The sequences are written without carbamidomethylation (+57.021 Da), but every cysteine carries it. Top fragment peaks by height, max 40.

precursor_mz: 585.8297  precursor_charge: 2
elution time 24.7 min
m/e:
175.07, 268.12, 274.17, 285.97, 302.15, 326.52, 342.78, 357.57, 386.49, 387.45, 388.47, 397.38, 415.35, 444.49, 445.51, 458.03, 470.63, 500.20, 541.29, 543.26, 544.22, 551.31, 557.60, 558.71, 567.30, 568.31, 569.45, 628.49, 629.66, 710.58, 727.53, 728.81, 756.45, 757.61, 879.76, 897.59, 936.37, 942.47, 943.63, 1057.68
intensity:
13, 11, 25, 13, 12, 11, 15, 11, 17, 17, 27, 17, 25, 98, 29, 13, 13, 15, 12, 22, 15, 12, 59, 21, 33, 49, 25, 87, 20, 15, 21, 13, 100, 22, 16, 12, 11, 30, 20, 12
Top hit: LDGEQALGLVR
Match probability: 99%
PTMs: none; Formula: C50H87N15O17; Calculated mass: 1169.6404 Da; Mass error: +3.8 ppm; Cleavages seen: 9 of 10; Precursor neutral mass: 1169.645 Da; Order not fixed by the main ion series: G3-E4
Ions assigned: 175.07 = y(1), 274.17 = y(2), 387.45 = y(3), 444.49 = y(4), 557.60 = y(5), 628.49 = y(6), 756.45 = y(7), 942.47 = y(9), 1057.68 = y(10), 415.35 = b(4), 543.26 = b(5), 727.53 = b(7), 897.59 = b(9), 268.12 = b(3)-H2O, 397.38 = b(4)-H2O, 710.58 = b(7)-NH3, 445.51 = y(4) isotope, 558.71 = y(5) isotope, 629.66 = y(6) isotope, 757.61 = y(7) isotope, 943.63 = y(9) isotope

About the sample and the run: The sample originates from Streptomyces lividans TK24. The sample: strain: TK24; material: culture supernatant (secretome); medium: minimal medium; time: late-log exponential phase; method: in-solution digestion. Digested with trypsin. Fragmentation technique: CID. Low-resolution MS/MS; allow 0.5 m/z on fragment masses.